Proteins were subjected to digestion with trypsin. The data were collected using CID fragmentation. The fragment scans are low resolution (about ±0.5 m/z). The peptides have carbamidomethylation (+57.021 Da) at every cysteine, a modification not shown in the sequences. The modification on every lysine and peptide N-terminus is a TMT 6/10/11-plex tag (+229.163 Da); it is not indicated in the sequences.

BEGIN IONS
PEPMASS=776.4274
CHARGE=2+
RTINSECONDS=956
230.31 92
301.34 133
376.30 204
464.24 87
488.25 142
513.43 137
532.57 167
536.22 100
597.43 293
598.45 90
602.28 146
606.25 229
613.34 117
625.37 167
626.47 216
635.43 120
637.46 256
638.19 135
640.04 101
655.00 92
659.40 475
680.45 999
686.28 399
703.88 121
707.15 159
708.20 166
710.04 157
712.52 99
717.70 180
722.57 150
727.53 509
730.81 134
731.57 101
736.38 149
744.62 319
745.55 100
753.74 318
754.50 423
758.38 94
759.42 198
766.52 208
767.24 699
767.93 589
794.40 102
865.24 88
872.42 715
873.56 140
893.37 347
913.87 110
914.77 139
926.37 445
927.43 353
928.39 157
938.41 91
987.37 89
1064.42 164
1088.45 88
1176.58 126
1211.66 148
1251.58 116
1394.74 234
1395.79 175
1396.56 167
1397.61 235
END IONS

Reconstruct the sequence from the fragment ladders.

The precursor m/z of 776.4274 at charge 2+ translates to a neutral mass of 1550.840 Da.

The y ladder begins at 19.018 (water plus a proton) and is read from the C-terminus:
y1 376.30: +357.28 = K(+229.16)
y3 602.28: +225.98 = a gap, perhaps E + P, or L/I + L/I
y4 659.40: +57.12 = G
y5 758.38: +98.98 = V
y? 872.42: +114.04 = possibly N, or G + G
y? 987.37: +114.95 = D
y? 1088.45: +101.08 = T
y? 1251.58: +163.13 = Y
Whole peptide (MH+) minus the last y ion: 300.27 = A with the terminal +229.16

b ladder from the N-terminus, baseline proton = 1.007:
b1 301.34: +300.33 = A with the terminal +229.16
b2 464.24: +162.90 = Y
b4 680.45: +216.21 = a gap, perhaps D + T, or E + S
b? 794.40: +113.95 = possibly N, or G + G
b? 893.37: +98.97 = V
b? 1176.58: +283.21 = a gap, perhaps P + W
Final b -> MH+ less water: 357.26 = K(+229.16)

These steps get as far as AYTD[gap 113.95]VG[gap 225.98]K, leaving the gaps open.

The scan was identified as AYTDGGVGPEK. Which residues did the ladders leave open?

The gap of 113.95 is GG, calculated 114.043.
The gap of 225.98 is PE, calculated 226.095.
The whole peptide comes to 1550.835 Da, against 1550.840 measured.

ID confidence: 99%
Matched peaks:
b1	301.34
y1	376.30
b2	464.24
y2-NH3	488.25
y3	602.28
y10++	626.47
y4	659.40
b4	680.45
y5	758.38
p-H2O++	767.24
b6	794.40
y7	872.42
y7 isotope	873.56
b7	893.37
y8	987.37
y9	1088.45
b10	1176.58
y10	1251.58